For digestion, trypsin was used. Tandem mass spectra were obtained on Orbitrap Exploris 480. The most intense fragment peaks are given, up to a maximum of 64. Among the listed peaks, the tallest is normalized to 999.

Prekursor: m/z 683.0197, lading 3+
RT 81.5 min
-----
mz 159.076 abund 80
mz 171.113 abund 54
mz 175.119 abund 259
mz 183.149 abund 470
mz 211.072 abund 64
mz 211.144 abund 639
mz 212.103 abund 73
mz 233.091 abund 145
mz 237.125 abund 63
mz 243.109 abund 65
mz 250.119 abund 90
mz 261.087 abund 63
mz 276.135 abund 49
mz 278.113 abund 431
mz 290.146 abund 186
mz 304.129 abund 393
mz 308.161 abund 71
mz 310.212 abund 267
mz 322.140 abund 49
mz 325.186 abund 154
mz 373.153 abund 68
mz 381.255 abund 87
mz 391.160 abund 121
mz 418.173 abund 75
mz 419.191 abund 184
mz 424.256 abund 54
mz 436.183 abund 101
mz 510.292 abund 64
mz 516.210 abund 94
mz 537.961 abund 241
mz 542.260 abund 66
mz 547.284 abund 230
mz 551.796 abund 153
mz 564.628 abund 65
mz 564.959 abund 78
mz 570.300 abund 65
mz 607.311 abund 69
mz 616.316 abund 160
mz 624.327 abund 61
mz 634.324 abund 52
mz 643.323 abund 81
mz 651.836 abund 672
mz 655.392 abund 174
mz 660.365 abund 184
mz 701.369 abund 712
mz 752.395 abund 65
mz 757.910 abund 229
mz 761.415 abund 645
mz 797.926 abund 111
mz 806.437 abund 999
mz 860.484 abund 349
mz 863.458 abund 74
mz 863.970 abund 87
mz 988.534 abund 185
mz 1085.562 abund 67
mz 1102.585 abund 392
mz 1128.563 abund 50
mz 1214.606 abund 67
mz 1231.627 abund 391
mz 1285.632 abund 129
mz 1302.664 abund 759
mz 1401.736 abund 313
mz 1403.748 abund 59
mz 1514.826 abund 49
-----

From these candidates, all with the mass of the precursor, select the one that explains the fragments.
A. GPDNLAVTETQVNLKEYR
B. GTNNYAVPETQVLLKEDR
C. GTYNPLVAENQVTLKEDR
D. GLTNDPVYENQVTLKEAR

Candidate C: GTYNPLVAENQVTLKEDR.

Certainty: near certain
Explained peaks: 159.076 (b2), 171.113 (internal VA), 175.119 (y1), 183.149 (internal PL-CO), 211.144 (internal PL), 212.103 (internal NP), 243.109 (internal NQ), 250.119 (internal YN-CO), 278.113 (internal YN), 290.146 (y2), 304.129 (b3-H2O), 310.212 (internal PLV), 322.140 (b3), 325.186 (internal NPL), 418.173 (b4-H2O), 419.191 (y3), 424.256 (internal NPLV), 436.183 (b4), 510.292 (internal PLVAE), 516.210 (b5-NH3), 547.284 (y4), 551.796 (y9²⁺), 607.311 (y10-H2O²⁺), 616.316 (y10²⁺), 643.323 (y11-NH3²⁺), 651.836 (y11²⁺), 660.365 (y5), 701.369 (y12²⁺), 757.910 (y13²⁺), 761.415 (y6), 797.926 (y14-NH3²⁺), 806.437 (y14²⁺), 860.484 (y7), 863.458 (y15²⁺), 988.534 (y8), 1085.562 (y9-NH3), 1102.585 (y9), 1214.606 (y10-NH3), 1231.627 (y10), 1285.632 (y11-NH3), 1302.664 (y11), 1401.736 (y12), 1514.826 (y13)